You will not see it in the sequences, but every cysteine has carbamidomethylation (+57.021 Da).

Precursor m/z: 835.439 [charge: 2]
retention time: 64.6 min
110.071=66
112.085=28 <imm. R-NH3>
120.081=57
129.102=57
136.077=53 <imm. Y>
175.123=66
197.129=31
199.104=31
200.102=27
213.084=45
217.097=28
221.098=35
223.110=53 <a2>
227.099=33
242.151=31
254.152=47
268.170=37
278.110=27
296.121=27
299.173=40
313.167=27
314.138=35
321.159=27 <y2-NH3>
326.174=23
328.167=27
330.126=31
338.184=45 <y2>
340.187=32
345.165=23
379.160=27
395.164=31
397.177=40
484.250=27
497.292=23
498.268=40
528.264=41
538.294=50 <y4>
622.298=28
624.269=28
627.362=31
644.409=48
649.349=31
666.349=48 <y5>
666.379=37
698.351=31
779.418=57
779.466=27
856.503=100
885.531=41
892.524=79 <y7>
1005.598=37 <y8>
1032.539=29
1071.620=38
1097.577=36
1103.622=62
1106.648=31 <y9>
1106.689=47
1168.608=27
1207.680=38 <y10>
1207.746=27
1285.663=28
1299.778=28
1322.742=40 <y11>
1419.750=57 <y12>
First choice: SYPDTTILLQSIYR (0.99)
Modified residues: none
Theoretical neutral mass: 1668.8723 Da
Explained intensity: 24%
Bonds covered: 9 of 13
Residues whose order the peaks leave open: S1-Y2, S11-I12, Y13-R14

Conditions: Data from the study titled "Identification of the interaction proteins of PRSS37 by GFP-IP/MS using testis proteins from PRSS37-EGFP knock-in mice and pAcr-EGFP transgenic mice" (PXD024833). Material from Mus musculus was analysed. Testis lysates immunoprecipitated with anti-GFP mAb magnetic beads; SDS elution, TCA precipitation, reduction/alkylation, trypsin digestion; nanoLC C18 90 min gradient on TripleTOF 5600, IDA mode. The sample: material: testis; genotype: PRSS37-EGFP knock-in heterozygous; extract: anti-GFP immunoprecipitation. Digest: trypsin. Data acquired on TripleTOF 5600.